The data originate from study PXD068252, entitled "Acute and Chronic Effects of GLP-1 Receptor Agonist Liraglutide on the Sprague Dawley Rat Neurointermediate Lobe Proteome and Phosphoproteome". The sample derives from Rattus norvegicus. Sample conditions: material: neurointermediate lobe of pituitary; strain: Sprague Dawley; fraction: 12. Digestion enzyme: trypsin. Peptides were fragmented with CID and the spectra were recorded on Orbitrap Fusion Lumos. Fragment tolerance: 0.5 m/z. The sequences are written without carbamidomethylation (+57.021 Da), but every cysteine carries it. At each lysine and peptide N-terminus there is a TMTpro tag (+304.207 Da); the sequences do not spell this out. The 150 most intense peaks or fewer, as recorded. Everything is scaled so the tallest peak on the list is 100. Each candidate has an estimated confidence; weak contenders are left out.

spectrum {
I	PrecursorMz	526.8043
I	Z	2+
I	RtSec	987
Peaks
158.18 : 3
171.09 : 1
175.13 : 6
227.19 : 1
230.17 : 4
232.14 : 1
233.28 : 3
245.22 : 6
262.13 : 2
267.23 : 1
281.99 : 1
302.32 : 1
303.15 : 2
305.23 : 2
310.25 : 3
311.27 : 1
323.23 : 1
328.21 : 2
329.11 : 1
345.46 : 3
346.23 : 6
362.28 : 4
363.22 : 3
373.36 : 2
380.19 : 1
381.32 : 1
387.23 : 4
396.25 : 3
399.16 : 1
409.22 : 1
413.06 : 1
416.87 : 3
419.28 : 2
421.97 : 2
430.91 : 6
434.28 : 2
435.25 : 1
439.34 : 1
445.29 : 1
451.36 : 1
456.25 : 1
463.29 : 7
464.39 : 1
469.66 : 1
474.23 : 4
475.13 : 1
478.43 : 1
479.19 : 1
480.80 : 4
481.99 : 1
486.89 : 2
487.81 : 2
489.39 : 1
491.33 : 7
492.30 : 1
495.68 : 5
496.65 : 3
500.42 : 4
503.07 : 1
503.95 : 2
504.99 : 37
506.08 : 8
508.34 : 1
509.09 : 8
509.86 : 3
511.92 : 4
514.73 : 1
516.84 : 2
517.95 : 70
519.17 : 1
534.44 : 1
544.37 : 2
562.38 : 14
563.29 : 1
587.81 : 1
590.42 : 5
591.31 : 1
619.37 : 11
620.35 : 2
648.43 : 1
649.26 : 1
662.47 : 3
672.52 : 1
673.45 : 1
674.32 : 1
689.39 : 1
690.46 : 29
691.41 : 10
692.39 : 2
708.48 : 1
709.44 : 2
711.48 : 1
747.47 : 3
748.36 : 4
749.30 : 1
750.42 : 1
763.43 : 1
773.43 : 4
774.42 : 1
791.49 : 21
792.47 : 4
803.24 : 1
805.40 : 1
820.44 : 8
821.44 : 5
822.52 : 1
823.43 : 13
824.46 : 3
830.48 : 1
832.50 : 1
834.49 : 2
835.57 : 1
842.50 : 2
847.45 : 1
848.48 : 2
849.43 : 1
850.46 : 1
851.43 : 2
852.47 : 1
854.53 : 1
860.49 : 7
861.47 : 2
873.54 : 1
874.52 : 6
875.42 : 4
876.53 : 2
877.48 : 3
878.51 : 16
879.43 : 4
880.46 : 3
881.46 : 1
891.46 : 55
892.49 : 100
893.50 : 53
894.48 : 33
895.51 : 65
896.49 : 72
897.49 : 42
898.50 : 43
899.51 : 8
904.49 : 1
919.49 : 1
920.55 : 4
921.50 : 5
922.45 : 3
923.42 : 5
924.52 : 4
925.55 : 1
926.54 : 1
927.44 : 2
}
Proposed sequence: GTVGATSR
P(correct): 0.99
Calculated monoisotopic mass: 1051.5947 Da; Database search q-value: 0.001; Precursor neutral mass: 1051.594 Da; Order not fixed by the main ion series: none
Peaks accounted for:
y1-NH3	158.18
y1	175.13
y2-NH3	245.22
b1	362.28
y3	363.22
b2	463.29
b2 13C	464.39
y5-NH3	474.23
y5-NH3 13C	475.13
y5	491.33
y5 13C	492.30
parent-H2O++	517.95
b3	562.38
b3 13C	563.29
y6	590.42
y6 13C	591.31
b4	619.37
b4 13C	620.35
a5	662.47
b5	690.46
y7	691.41
y7 13C	692.39
b6-H2O	773.43
b6-H2O 13C	774.42
b6	791.49
b6 13C	792.47
b7-H2O	860.49
b7-H2O 13C	861.47
b7	878.51
b7 13C	879.43